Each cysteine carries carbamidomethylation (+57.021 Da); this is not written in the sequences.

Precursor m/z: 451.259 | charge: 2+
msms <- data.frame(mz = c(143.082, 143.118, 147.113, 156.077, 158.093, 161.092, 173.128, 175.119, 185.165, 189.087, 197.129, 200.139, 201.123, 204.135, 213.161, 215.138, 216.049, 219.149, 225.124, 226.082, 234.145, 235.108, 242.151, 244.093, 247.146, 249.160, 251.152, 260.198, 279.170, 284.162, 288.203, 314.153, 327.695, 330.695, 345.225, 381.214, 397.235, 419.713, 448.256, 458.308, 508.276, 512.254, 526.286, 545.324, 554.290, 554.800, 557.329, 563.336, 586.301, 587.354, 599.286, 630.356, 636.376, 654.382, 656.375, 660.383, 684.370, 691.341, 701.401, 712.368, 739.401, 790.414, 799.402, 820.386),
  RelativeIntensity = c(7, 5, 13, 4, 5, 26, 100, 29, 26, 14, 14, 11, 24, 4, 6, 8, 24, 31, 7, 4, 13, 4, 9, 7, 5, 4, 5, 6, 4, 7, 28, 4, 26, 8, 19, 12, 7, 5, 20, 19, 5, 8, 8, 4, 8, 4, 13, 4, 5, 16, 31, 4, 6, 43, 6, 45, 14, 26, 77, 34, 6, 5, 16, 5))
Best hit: SLNELGLR (prob. 99%)
Elemental formula: C38H68N12O13; Theoretical neutral mass: 900.5029 Da; Share of listed intensity explained: 34%; Observed mass: 900.503 Da
What each peak is:
* 173.128 = a2
* 701.401 = y6
* 175.119 = y1
* 288.203 = y2
* 201.123 = b2
* 458.308 = y4
* 345.225 = y3
* 587.354 = y5
* 684.370 = y6-NH3
* 158.093 = y1-NH3
Probably mixed in: TSLSMFSK/2 at m/z 450.73, with y1 147.113, b2 189.087, y2 234.145, y3 381.214, y4 512.254, y5 599.286, y6 712.368, y7 799.402

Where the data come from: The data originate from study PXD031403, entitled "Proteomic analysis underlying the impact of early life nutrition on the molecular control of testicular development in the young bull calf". In terms of species, the sample is from Bos taurus. The sample: material: testes parenchyma. The peptides come from proteins digested with trypsin. Acquisition: HCD on Q Exactive.